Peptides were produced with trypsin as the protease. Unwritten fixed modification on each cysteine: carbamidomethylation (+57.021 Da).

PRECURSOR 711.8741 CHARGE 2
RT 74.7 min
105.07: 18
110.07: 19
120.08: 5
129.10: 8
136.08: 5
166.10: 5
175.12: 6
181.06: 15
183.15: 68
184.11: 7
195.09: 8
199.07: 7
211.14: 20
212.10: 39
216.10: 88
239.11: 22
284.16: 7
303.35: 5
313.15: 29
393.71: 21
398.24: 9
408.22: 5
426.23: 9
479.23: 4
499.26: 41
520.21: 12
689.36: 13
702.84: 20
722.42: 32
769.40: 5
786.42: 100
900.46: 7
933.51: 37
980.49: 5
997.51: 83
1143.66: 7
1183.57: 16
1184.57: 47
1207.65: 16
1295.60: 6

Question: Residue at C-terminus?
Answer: That is lysine (K).

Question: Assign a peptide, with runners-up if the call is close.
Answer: SQPIPNPPLAM[Oxidation]NK [high]

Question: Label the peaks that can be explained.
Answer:
* 786.42 = y7
* 216.10 = b2
* 997.51 = y9
* 183.15 = PI-CO internal
* 499.26 = y9^2
* 212.10 = PN internal
* 933.51 = y9-CH4SO
* 722.42 = y7-CH4SO
* 313.15 = b3
* 393.71 = y7^2
* 211.14 = PI internal
* 1207.65 = y11
* 689.36 = y6
* 426.23 = b4
* 398.24 = a4
* 129.10 = y1-H2O
* 199.07 = b2-NH3
* 1143.66 = y11-CH4SO
* 184.11 = PN-CO internal
* 900.46 = y8
* 408.22 = b4-H2O
* 980.49 = y9-NH3
* 769.40 = y7-NH3
* 479.23 = y4

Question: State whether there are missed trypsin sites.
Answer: It has none.

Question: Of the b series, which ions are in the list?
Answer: b2, b3 and b4.